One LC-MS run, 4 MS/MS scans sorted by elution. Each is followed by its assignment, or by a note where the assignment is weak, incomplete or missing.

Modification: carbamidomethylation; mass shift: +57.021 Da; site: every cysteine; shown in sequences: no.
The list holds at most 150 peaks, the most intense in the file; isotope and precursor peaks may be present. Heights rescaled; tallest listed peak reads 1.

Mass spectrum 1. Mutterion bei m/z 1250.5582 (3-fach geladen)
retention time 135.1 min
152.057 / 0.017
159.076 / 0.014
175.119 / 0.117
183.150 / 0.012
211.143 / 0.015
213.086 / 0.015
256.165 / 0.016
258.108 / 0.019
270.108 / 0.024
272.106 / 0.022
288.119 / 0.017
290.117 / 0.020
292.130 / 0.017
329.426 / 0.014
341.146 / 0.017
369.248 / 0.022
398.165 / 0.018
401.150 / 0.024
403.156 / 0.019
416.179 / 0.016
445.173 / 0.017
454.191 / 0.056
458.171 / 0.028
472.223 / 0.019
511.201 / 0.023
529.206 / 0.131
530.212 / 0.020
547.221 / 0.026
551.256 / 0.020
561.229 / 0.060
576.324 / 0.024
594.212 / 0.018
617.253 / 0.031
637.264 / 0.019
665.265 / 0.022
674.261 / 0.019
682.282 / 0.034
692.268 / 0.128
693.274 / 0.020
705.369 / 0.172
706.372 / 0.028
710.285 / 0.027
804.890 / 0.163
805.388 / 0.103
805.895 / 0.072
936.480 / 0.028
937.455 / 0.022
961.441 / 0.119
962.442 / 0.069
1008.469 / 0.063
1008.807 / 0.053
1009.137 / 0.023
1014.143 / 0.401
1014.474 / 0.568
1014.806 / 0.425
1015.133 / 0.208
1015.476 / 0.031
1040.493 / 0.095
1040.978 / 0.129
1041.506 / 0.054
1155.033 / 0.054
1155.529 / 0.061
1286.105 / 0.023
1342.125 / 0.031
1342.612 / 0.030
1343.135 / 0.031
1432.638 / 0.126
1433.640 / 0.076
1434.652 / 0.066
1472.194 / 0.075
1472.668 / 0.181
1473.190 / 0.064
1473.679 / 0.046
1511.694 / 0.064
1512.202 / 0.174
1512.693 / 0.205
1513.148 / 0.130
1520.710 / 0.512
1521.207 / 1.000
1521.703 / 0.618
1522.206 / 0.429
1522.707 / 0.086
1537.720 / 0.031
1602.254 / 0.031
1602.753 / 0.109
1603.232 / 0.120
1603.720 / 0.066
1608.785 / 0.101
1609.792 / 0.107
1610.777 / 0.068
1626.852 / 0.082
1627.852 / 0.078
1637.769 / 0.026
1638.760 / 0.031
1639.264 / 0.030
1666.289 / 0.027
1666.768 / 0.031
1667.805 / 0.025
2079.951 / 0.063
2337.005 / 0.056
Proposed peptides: {"MGTEGAYPPYNFINDAGEVDGFERELGDELCKR": 0.90}
Bonds covered: 13 of 32
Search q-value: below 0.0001
Protein: His/Glu/Gln/Arg/opine family ABC transporter, periplasmic His/Glu/Gln/Arg/opine family-binding protein (SPO1306, Q5LTV6)
Residues whose order the peaks leave open: M1-T3, P9-Y10, N11-I13, N14-D15, A16-D20, G21-D28, L30-K32
Labelled peaks: 159.076 is internal GT, 175.119 is y1, 258.108 is internal EGA, 270.108 is internal GTE-H2O, 272.106 is b3-H2O, 288.119 is internal GTE, 290.117 is b3, 292.130 is internal GAY, 401.150 is b4-H2O, 458.171 is b5-H2O, 472.223 is internal PPYN, 529.206 is b6-H2O, 530.212 is b6-H2O iso1, 547.221 is b6, 576.324 is y4, 692.268 is b7-H2O, 693.274 is b7-H2O iso1, 705.369 is y5, 706.372 is y5 iso1, 710.285 is b7, 804.890 is y13++, 805.388 is y13++ iso1, 805.895 is y13++ iso2, 1040.493 is y18++, 1155.033 is y20++, 1155.529 is y20++ iso1, 1342.125 is y23++, 1472.194 is y25++, 1511.694 is y26-H2O++, 1512.202 is y26-NH3++, 1512.693 is y26-NH3++ iso1, 1520.710 is y26++, 1521.207 is y26++ iso1, 1521.703 is y26++ iso2, 1522.206 is y26++ iso3, 1602.254 is y27++, 1602.753 is y27++ iso1, 1608.785 is y13, 1609.792 is y13 iso1, 1637.769 is y28++, 1666.289 is y29++, 2079.951 is y18

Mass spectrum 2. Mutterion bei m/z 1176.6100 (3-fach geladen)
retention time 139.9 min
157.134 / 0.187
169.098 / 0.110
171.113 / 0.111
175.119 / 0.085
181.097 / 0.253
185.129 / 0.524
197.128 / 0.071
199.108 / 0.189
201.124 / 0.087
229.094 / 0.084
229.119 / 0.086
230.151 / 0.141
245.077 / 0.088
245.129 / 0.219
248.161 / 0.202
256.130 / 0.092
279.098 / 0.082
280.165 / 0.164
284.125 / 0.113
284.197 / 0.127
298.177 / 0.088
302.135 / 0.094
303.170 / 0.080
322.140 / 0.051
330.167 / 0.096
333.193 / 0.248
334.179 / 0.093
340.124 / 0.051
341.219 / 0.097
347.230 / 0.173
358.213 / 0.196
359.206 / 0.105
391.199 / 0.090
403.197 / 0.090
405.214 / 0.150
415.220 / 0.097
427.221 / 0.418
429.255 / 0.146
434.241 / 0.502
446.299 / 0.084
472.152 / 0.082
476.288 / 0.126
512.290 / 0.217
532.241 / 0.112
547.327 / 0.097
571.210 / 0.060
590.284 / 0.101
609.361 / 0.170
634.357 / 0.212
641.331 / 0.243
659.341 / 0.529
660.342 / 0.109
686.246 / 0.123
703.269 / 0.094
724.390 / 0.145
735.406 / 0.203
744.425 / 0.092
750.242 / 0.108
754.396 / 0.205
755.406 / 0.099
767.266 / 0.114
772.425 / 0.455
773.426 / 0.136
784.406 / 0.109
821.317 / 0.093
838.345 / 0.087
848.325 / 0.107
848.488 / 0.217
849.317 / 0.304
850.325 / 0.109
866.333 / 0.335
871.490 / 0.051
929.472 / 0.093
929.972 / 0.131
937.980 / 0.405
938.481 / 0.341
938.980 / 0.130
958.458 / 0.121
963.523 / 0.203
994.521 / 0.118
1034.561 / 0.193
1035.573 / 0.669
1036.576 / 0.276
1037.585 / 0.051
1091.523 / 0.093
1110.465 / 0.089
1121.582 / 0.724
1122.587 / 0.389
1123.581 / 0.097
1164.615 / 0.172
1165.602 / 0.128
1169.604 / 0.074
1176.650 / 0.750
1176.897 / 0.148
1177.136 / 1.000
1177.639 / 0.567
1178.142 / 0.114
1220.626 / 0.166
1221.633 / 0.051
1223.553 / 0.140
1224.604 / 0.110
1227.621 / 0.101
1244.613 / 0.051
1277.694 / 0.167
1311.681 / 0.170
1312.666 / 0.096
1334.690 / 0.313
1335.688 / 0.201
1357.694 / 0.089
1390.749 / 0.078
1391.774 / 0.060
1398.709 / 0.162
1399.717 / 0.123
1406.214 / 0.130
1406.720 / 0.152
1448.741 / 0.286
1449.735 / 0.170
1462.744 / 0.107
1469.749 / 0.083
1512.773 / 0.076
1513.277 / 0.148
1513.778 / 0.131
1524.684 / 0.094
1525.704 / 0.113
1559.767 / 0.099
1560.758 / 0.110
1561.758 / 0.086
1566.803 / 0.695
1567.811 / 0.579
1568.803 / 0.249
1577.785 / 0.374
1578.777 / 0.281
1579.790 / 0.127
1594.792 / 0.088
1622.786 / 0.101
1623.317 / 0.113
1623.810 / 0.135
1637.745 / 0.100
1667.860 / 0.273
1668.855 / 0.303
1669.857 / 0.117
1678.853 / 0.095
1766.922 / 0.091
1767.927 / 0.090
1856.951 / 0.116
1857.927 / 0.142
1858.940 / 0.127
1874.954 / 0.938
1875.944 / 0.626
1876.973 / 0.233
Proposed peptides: {"LAVGYTLDELDNDITKVTPASFEPTIDYVVTK": 0.90}
Bonds covered: 18 of 31
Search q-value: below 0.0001
Protein: Carbamoyl phosphate synthase large chain (carB, Q5LUX9)
Residues whose order the peaks leave open: L1-A2, T6-D11, N12-K16, P24-I26, T31-K32
Labelled peaks: 157.134 is a2, 185.129 is b2, 230.151 is y2-H2O, 248.161 is y2, 256.130 is internal PAS, 280.165 is internal VTP-H2O, 284.197 is b3, 298.177 is internal VTP, 322.140 is internal GYT, 330.167 is internal TLD, 341.219 is b4, 347.230 is y3, 391.199 is internal AVGY, 403.197 is internal PASF, 427.221 is internal PTID, 446.299 is y4, 532.241 is internal PASFE, 590.284 is internal PTIDY, 609.361 is y5, 724.390 is y6, 1035.573 is y9, 1036.576 is y9 iso1, 1037.585 is y9 iso2, 1164.615 is y10, 1169.604 is y21++, 1311.681 is y11, 1398.709 is y12, 1399.717 is y12 iso1, 1469.749 is y13, 1512.773 is y27++, 1513.277 is y27++ iso1, 1513.778 is y27++ iso2, 1566.803 is y14, 1567.811 is y14 iso1, 1568.803 is y14 iso2, 1667.860 is y15, 1668.855 is y15 iso1, 1669.857 is y15 iso2, 1766.922 is y16, 1767.927 is y16 iso1

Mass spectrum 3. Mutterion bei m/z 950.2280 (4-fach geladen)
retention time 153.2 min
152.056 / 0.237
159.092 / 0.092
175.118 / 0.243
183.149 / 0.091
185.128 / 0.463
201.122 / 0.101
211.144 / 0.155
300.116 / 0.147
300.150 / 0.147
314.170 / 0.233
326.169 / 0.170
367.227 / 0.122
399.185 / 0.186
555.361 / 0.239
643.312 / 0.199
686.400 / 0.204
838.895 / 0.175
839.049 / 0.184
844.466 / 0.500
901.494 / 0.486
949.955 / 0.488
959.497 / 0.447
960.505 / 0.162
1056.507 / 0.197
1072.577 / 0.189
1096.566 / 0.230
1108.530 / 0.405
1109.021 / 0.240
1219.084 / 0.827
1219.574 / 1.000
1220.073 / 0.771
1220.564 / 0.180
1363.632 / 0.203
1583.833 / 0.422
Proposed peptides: {"ADRPAMYMVDSDKGITNLHVPSDVIIDASMPAVIR": 0.60}
Labelled peaks: 175.118 is y1, 300.116 is internal PSD, 399.185 is internal VPSD, 555.361 is y5, 686.400 is y6, 844.466 is y8, 959.497 is y9, 960.505 is y9 iso1, 1072.577 is y10, 1583.833 is y15

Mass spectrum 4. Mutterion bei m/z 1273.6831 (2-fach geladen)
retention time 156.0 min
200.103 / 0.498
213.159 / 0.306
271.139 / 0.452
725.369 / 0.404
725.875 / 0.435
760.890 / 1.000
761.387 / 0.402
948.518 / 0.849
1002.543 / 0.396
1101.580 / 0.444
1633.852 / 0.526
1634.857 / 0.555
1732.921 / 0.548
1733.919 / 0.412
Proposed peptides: {"VLADLAVHEPEAFGAIVAQAQAALAA": 0.90}
Bonds covered: 7 of 25
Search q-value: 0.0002
Protein: Large ribosomal subunit protein bL20 (rplT, Q5LMG5)
Residues whose order the peaks leave open: V1-L2, A3-E9, P10-G14, A18-A22, A23-A26
Labelled peaks: 200.103 is internal AQ, 213.159 is b2, 271.139 is internal AQA, 725.369 is b14++, 725.875 is b14++ iso1, 760.890 is b15++, 761.387 is b15++ iso1, 948.518 is b9, 1101.580 is b22++, 1633.852 is b16, 1634.857 is b16 iso1, 1732.921 is b17, 1733.919 is b17 iso1

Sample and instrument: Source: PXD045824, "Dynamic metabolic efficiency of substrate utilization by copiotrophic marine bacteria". Organisms in this study: Alteromonas macleodii and Ruegeria pomeroyi DSS-3. Recorded for this sample: strain: DSS-3; material: cells; medium: glucose + acetate. Digest: trypsin. Instrument used: Orbitrap Fusion.